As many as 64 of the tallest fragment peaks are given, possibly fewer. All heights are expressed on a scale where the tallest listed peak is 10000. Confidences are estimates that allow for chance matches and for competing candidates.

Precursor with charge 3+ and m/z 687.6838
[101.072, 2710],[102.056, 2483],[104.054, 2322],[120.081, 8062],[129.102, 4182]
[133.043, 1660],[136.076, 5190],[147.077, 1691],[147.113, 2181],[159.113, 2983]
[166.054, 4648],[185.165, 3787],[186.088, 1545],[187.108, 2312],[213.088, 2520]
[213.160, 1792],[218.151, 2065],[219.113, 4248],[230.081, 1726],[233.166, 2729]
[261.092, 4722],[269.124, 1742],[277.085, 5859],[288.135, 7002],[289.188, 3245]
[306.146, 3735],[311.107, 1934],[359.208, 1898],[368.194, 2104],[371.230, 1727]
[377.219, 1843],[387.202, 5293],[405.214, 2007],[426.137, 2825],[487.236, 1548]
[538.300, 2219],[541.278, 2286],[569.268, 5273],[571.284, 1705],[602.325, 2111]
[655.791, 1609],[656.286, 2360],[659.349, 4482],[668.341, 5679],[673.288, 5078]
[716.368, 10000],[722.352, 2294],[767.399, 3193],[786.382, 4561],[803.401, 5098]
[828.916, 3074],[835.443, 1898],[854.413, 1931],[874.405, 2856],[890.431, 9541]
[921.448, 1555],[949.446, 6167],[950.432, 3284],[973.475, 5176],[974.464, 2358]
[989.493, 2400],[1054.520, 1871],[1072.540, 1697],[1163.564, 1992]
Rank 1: FASVPSGGGGGVVVSSGGGGGAAAAK
Assignment confidence: near certain
Modified residues: none; Molecular formula: C87H141N27O31; Calculated monoisotopic mass: 2060.0287 Da; Error: +0.4 ppm; Explained intensity: 50%; Species: Marchantia polymorpha; Order taken from the database: F1-A2, P5-G11, G19-A23
Marked peaks: 716.368 = y_10; 890.431 = y_12; 120.081 = Imm-F; 288.135 = b_3-18; 387.202 = b_4-18; 973.475 = b_12; 803.401 = y_11; 786.382 = y_11-17; 659.349 = y_9; 219.113 = b_2; 129.102 = y_1-18; 306.146 = b_3; 289.188 = y_3; 828.916 = y_22(2+); 159.113 = internal SV-28; 874.405 = b_11; 989.493 = y_13; 187.108 = internal SV; 147.113 = y_1; 602.325 = y_8; 218.151 = y_2; 405.214 = b_4; 1054.520 = b_13-18; 377.219 = a_4; 571.284 = b_6-18; 1072.540 = b_13; 186.088 = internal GGA

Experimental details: organism=Marchantia polymorpha. Protein cleavage by trypsin. Acquisition details: instrument Q Exactive, fragmentation HCD.